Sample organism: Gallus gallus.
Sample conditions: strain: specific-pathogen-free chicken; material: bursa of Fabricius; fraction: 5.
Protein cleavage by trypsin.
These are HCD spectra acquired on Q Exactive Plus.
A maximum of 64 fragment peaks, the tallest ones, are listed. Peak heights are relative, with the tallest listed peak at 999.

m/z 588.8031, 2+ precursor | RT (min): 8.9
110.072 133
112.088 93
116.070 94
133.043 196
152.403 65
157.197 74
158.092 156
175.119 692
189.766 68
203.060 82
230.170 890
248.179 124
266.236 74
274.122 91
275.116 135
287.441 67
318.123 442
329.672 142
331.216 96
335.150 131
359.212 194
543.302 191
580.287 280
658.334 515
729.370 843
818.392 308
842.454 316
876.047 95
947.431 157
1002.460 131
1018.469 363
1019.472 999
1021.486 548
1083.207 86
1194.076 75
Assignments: y1 +R (175.119) | y2 +C(+57.02) (335.150) | y7 (818.392) | b1 +(+229.16)-E (359.212) | b4 +NNA (658.334) | b5 +A (729.370) | b6 +I (842.454) | y1-NH3 (158.092) | y2-NH3 (318.123) | a1 (331.216) | prec-NH3^2 (580.287) | IC(+57.02) internal (274.122) | immonium R-NH3 (112.088) | immonium C(cam) (133.043) | tag ion (230.170)
Leading candidate: (+229.16)-ENNAAIC(+57.02)R
Estimated probability: 98%
Also possible: none
Modifications: a TMT 6/10/11-plex tag on the N-terminus and carbamidomethylation on C7; Theoretical neutral mass: 1175.5920 Da; Precursor mass error: -0.3 ppm; Bonds covered: 5 of 7; Organism: Gallus gallus